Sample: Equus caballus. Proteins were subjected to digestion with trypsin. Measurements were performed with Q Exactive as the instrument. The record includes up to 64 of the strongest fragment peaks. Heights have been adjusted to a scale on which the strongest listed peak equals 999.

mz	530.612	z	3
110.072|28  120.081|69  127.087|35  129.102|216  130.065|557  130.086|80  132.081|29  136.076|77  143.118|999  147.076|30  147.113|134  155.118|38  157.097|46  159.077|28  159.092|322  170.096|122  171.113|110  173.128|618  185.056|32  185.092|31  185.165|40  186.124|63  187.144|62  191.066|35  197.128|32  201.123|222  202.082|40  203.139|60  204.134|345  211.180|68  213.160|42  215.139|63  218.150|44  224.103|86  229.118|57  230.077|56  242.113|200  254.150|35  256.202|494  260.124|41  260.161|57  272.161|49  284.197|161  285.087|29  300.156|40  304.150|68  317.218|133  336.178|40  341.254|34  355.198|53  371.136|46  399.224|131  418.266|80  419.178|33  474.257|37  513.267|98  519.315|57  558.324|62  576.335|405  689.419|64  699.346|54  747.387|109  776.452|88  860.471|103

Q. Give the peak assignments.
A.
y1-H2O: 129.102
y1-NH3: 130.086
a1: 143.118
y1: 147.113
internal GT: 159.077
immonium W: 159.092
b1: 171.113
y2-H2O: 186.124
internal TL-CO: 187.144
internal TL-H2O: 197.128
y4-NH3++: 201.123
internal DN-CO: 202.082
y2: 204.134
internal TL: 215.139
internal LD: 229.118
internal DN: 230.077
internal GTT-H2O: 242.113
internal LGT-H2O: 254.150
a2: 256.202
internal GTT: 260.124
y5++: 260.161
internal LGT: 272.161
b2: 284.197
y3: 317.218
b3: 399.224
y4: 418.266
b4: 513.267
y5: 519.315
y6-H2O: 558.324
y6: 576.335
y7: 689.419
b5: 699.346
y8: 776.452

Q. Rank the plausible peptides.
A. (cam)-LLDNWDSLGTTLGK [0.90]

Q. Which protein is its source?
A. Apolipoprotein A-I (APOA1, A0A9L0RR06), residues 69 to 82.

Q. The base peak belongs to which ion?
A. m/z 143.118 is identified as a1, representing the first residue (L), charge 1+, minus CO.

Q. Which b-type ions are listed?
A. b1, b2, b3, b4 and b5.

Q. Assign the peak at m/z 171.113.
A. The signal at m/z 171.113 is annotated b1: the first residue (L), charge 1+.